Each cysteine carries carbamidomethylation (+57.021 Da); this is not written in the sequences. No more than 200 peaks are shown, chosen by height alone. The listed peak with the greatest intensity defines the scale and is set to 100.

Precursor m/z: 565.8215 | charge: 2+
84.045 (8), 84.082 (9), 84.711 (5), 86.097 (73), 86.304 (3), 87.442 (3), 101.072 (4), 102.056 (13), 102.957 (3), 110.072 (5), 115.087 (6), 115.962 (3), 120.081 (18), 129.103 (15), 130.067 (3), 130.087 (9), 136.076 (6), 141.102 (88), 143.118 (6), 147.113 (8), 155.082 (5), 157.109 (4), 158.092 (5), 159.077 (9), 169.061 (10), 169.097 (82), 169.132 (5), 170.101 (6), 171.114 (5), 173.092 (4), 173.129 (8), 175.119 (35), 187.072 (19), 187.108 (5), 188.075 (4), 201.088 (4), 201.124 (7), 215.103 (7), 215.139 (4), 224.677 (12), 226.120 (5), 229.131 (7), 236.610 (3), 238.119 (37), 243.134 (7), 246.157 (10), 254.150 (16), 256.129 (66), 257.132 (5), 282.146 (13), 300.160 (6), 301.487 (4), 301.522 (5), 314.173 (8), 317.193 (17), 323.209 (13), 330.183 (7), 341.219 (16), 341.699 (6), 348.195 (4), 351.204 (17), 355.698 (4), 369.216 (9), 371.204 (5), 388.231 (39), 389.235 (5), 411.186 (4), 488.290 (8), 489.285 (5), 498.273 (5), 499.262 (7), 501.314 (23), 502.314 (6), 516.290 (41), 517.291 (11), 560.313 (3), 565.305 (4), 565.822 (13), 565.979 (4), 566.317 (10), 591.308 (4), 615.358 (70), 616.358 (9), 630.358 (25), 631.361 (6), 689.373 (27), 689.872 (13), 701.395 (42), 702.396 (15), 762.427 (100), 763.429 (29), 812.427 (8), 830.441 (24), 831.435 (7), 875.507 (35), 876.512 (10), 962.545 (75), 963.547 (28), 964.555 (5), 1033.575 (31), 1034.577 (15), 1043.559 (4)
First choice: PASLFVQAAAR
Conf.: near certain, 99%
Modified residues: none
Formula: C51H83N15O14
Measured neutral mass: 1129.628 Da
Explained peaks:
84.045,immonium Q-17
86.097,immonium L/I
101.072,immonium Q
120.081,immonium F
141.102,a2
157.109,y1-18
158.092,y1-17
159.077,internal AS
169.097,b2
170.101,b2 isotope
173.129,internal SL-28
175.119,y1
201.124,internal SL
229.131,y2-17
238.119,b3-18
246.157,y2
256.129,b3
257.132,b3 isotope
317.193,y3
330.183,internal SLF-18
341.219,a4
348.195,internal SLF
351.204,b4-18
369.216,b4
371.204,y4-17
388.231,y4
389.235,y4 isotope
488.290,internal LFVQ
498.273,b5-18
499.262,y5-17
565.822,parent^2+
615.358,b6
616.358,b6 isotope
762.427,y7
763.429,y7 isotope
875.507,y8
876.512,y8 isotope
962.545,y9
963.547,y9 isotope
964.555,y9 2nd isotope
1033.575,y10
1034.577,y10 isotope

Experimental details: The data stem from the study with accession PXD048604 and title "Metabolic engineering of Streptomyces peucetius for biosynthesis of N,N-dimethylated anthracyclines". Material from Streptomyces peucetius subsp. caesius was analysed. The digest was prepared with trypsin. Recorded with HCD fragmentation (instrument: Q Exactive HF).